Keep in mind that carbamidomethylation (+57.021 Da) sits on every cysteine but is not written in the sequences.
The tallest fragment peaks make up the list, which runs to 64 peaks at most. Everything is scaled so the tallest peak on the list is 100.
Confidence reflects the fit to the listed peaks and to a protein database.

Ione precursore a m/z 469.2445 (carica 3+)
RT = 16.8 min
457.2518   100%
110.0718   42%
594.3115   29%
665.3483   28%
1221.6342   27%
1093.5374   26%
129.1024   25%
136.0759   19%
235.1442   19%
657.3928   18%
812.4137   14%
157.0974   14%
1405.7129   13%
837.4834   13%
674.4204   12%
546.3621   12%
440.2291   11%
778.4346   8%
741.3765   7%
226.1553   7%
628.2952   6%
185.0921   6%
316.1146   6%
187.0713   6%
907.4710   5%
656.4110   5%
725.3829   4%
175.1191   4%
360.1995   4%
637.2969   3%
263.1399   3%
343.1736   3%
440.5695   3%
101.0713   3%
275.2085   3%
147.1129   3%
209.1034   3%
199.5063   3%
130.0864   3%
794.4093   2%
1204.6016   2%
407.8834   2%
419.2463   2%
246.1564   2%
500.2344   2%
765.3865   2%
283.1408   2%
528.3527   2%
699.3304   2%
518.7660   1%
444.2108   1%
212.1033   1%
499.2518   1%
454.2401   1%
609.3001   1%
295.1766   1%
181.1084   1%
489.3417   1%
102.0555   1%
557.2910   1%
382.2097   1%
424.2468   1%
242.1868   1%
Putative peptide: SPKGEEIAHPNAR (0.99)
Modified residues: none | Chemical formula: C59H96N20O20 | Calculated monoisotopic mass: 1404.7110 Da | Matched intensity: 70% | Observed mass: 1404.712 Da
Fragment assignments:
| m/z | ion |
|---|---|
| 102.0555 | imm. E |
| 110.0718 | imm. H |
| 157.0974 | b3++ |
| 175.1191 | y1 |
| 181.1084 | int AH-CO |
| 185.0921 | b2 |
| 187.0713 | int GE |
| 209.1034 | int AH |
| 212.1033 | int PN |
| 226.1553 | int PK |
| 246.1564 | y2 |
| 283.1408 | int PNA |
| 295.1766 | b3-H2O |
| 316.1146 | int GEE |
| 343.1736 | y3-NH3 |
| 360.1995 | y3 |
| 407.8834 | y11+++ |
| 440.2291 | y4-NH3 |
| 444.2108 | int KGEE |
| 454.2401 | y8++ |
| 457.2518 | y4 |
| 499.2518 | b5 |
| 518.7660 | y9++ |
| 594.3115 | y5 |
| 628.2952 | b6 |
| 665.3483 | y6 |
| 741.3765 | b7 |
| 778.4346 | y7 |
| 794.4093 | b8-H2O |
| 812.4137 | b8 |
| 907.4710 | y8 |
| 1093.5374 | y10 |
| 1204.6016 | y11-NH3 |
| 1221.6342 | y11 |
| 1405.7129 | p |
Likely co-fragmented peptide: VYQGTLKK/2 at m/z 468.78, with y1 147.1129, b2 263.1399, y2 275.2085, y4 489.3417, y5 546.3621, y6 674.4204, y7 837.4834

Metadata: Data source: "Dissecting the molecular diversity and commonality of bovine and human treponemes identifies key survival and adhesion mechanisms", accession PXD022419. Sample details: organism: Treponema phagedenis; material: cell pellet. Protein digestion was performed with trypsin. Acquisition instrument: Q Exactive.